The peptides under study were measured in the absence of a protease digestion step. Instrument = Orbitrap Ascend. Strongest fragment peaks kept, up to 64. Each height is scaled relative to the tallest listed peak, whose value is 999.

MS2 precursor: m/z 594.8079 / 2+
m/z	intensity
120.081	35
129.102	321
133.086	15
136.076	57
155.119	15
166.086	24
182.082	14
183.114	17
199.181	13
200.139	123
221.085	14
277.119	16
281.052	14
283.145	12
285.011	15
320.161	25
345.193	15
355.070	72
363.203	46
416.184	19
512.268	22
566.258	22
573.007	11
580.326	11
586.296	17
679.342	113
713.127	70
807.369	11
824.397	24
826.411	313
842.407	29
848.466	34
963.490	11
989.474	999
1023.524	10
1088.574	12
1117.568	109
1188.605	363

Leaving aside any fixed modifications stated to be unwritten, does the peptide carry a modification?
No.

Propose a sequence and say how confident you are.
1. AKYFIRDEF (very high)

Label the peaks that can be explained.
120.08 (immonium F), 136.08 (immonium Y), 166.09 (y1), 183.11 (b2-17), 200.14 (b2), 277.12 (y2-18), 345.19 (b3-18), 363.20 (b3), 512.27 (b8^2+), 566.26 (y4), 580.33 (int(YFIR)), 586.30 (parent-17^2+), 679.34 (y5), 826.41 (y6), 989.47 (y7), 1023.52 (b8), 1117.57 (y8), 1188.61 (parent)

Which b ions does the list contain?
b2, b3 and b8.

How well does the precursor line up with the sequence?
m/z calculated: 594.8060. Resulting error: +3.1 ppm.

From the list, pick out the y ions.
y1, y4, y5, y6, y7 and y8.

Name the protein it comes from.
Guanine nucleotide-binding protein G(s) subunit alpha isoforms short (GNAS, P63092), residues 337 to 345.